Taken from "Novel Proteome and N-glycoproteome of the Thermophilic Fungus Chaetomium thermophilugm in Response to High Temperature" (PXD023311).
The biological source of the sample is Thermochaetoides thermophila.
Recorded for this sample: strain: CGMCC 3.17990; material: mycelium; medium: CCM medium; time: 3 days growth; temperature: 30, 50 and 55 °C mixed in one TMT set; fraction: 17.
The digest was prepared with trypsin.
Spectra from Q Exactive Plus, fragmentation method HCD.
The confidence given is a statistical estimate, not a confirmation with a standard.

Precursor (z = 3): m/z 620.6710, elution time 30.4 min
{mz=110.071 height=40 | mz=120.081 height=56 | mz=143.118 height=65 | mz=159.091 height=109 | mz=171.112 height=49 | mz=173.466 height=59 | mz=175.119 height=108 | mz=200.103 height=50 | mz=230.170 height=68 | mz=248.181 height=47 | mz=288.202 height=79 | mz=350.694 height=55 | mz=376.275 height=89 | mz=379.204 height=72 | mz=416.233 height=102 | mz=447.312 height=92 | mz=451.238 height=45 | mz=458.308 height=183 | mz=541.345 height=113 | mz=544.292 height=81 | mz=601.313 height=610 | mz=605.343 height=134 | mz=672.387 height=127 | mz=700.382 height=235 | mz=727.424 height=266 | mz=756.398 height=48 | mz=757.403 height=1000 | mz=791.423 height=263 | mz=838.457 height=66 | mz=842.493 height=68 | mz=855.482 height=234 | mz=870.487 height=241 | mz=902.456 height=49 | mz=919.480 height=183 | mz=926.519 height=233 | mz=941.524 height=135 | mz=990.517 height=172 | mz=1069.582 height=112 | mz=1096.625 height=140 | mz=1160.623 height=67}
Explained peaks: 175.119 y1; 288.202 y2; 458.308 y4; 605.343 y5; 791.423 y6; 919.480 y7; 990.517 y8; 1160.623 y10; 416.233 b2; 544.292 b3; 601.313 b4; 700.382 b5; 757.403 b6; 870.487 b7; 941.524 b8; 1069.582 b9; 541.345 y5-CH4SO; 727.424 y6-CH4SO; 855.482 y7-CH4SO; 902.456 y7-NH3; 926.519 y8-CH4SO; 1096.625 y10-CH4SO; 672.387 a5; 842.493 a7; 143.118 int GL-CO; 171.112 int GL; 200.103 int AQ; 159.091 immonium W; 230.170 intact tag
Candidate: [TMT6plex]-ADQGVGLAQWM[Oxidation]GILR - 99%
Modified residues: a TMT 6/10/11-plex tag on the N-terminus and oxidation on M11
Molecular formula: C79[13C]4H135N22[15N]O23S
Precursor error: -0.8 ppm
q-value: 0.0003
Source protein: Protein transport protein SEC24 (CTHT_0048450, G0SB06)
Neutral mass: 1858.991 Da
Order not fixed by the main ion series: A1-D2, G12-I13